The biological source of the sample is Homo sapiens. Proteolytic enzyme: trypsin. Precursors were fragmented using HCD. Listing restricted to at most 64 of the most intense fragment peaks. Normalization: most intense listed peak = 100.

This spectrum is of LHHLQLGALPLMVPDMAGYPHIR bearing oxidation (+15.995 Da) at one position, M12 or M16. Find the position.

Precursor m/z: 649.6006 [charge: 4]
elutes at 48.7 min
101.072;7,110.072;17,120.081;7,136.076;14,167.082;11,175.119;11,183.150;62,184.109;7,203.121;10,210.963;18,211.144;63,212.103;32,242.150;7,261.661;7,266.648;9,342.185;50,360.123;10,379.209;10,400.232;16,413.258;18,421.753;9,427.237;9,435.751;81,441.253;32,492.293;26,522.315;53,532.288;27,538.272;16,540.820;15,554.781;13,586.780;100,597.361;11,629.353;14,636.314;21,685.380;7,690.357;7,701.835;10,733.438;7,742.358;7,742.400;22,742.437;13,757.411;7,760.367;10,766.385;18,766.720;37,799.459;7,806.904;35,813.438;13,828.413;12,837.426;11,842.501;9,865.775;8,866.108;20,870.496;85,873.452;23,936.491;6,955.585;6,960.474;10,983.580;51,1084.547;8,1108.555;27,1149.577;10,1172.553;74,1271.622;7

Modified at M16: LHHLQLGALPLMVPDM(+15.99)AGYPHIR. Putting the modification on M16 matches y(10)++ at 586.780, y(11)++ at 636.314 and y(10) at 1172.553; putting it on M12 does not.

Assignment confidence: 99%
Peak annotations: 101.072 immonium Q; 110.072 immonium H; 136.076 immonium Y; 175.119 y(1); 183.150 internal LP-CO; 211.144 internal LP; 242.150 internal LQ; 261.661 y(4)++; 342.185 internal PLM; 360.123 internal PDM(+15.99); 379.209 internal HLQ; 400.232 b(7)++; 427.237 b(8)-NH3++; 435.751 b(8)++; 441.253 internal PLMV; 492.293 b(9)++; 522.315 y(4); 538.272 y(14)+++; 540.820 b(10)++; 554.781 y(10)-CH4SO++; 586.780 y(10)++; 597.361 b(11)++; 629.353 b(5); 636.314 y(11)++; 685.380 y(5); 701.835 y(12)++; 742.400 y(6); 742.437 b(6); 799.459 b(7); 806.904 y(14)++; 813.438 y(7); 842.501 a(8); 870.496 b(8); 955.585 a(9); 960.474 y(8); 983.580 b(9); 1108.555 y(10)-CH4SO; 1172.553 y(10); 1271.622 y(11)